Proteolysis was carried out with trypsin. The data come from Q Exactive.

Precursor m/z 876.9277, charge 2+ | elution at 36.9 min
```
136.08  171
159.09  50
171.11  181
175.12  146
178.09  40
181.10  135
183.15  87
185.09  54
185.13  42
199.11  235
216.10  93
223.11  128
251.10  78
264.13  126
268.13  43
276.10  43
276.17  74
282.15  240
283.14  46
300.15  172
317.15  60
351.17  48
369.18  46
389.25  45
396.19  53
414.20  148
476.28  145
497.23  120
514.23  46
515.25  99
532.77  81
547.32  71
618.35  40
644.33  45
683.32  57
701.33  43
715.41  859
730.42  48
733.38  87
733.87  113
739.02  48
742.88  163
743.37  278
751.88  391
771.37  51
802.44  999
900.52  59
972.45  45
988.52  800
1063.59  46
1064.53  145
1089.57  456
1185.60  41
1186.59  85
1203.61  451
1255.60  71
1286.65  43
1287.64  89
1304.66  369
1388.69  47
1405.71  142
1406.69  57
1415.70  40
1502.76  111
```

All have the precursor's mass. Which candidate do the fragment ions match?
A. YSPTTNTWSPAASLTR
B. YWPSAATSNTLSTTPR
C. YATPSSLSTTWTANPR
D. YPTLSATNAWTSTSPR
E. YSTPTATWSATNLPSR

YSPTTNTWSPAASLTR, listed as A.

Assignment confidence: 0.99
Explained peaks:
* 136.08 = imm Y
* 159.09 = imm W
* 171.11 = int PT-CO
* 175.12 = y1
* 181.10 = int PT-H2O
* 185.09 = int SP
* 199.11 = int PT
* 216.10 = int TN
* 223.11 = a2
* 251.10 = b2
* 276.17 = y2
* 282.15 = int PTT-H2O
* 300.15 = int PTT
* 317.15 = int TTN
* 389.25 = y3
* 414.20 = int PTTN
* 476.28 = y4
* 515.25 = int PTTNT
* 547.32 = y5
* 618.35 = y6
* 644.33 = y12-NH3++
* 701.33 = int PTTNTW
* 715.41 = y7
* 742.88 = y14-H2O++
* 743.37 = y14-NH3++
* 751.88 = y14++
* 802.44 = y8
* 988.52 = y9
* 1089.57 = y10
* 1185.60 = y11-H2O
* 1186.59 = y11-NH3
* 1203.61 = y11
* 1286.65 = y12-H2O
* 1287.64 = y12-NH3
* 1304.66 = y12
* 1388.69 = y13-NH3
* 1405.71 = y13
* 1502.76 = y14